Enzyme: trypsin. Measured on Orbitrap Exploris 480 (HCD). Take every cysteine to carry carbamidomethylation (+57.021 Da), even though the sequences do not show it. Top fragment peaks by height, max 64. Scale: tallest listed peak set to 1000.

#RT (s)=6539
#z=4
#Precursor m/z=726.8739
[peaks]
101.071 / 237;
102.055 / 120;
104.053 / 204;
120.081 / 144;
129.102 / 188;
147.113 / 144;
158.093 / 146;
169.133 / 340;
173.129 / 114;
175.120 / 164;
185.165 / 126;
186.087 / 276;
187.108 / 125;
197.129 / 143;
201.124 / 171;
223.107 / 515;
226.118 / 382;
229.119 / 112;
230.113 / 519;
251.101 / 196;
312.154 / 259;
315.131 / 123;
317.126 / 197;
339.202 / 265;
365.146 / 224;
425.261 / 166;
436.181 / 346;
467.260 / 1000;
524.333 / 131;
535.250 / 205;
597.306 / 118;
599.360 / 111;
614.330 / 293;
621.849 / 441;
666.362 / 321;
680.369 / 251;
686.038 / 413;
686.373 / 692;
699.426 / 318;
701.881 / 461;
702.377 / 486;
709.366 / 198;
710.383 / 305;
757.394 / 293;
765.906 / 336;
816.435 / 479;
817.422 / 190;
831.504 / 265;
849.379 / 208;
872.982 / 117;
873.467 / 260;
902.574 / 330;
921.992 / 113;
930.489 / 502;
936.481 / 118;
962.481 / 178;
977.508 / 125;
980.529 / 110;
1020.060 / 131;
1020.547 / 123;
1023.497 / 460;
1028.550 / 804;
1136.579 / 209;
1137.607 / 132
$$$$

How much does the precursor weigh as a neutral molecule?
Multiplying (m/z − 1.00728) by 4 gives a neutral mass of 2903.466 Da.

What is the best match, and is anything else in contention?
SYNAVDAQPVDLTQAAENSVHAVVHIR
Estimated confidence: secure, 99%
Alternative assignments: -

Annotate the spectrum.
| m/z | ion |
|---|---|
| 101.07 | immonium Q |
| 102.06 | immonium E |
| 158.09 | y1-NH3 |
| 169.13 | internal PV-CO |
| 175.12 | y1 |
| 186.09 | internal NA |
| 187.11 | internal SV |
| 197.13 | internal PV |
| 201.12 | internal DL-CO |
| 223.11 | a2 |
| 226.12 | internal QP |
| 229.12 | internal DL |
| 230.11 | internal TQ |
| 251.10 | b2 |
| 312.15 | internal PVD |
| 315.13 | internal DAQ |
| 339.20 | y6-NH3²⁺ |
| 365.15 | b3 |
| 425.26 | y3 |
| 436.18 | b4 |
| 524.33 | y4 |
| 535.25 | b5 |
| 621.85 | y11-H2O²⁺ |
| 666.36 | y12²⁺ |
| 686.04 | y19³⁺ |
| 686.37 | y19³⁺ M+1 |
| 701.88 | y13²⁺ |
| 702.38 | y13²⁺ M+1 |
| 757.39 | y14-NH3²⁺ |
| 765.91 | y14²⁺ |
| 816.44 | y15²⁺ |
| 831.50 | y7 |
| 849.38 | b8 |
| 872.98 | y16²⁺ |
| 921.99 | y17-NH3²⁺ |
| 930.49 | y17²⁺ |
| 1028.55 | y19²⁺ |

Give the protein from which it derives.
PDZ domain-containing protein (DWW10_21410, A0A412XUF4, Bacteroides intestinalis), residues 56 to 82 (not unique: other genes encoding it, 4).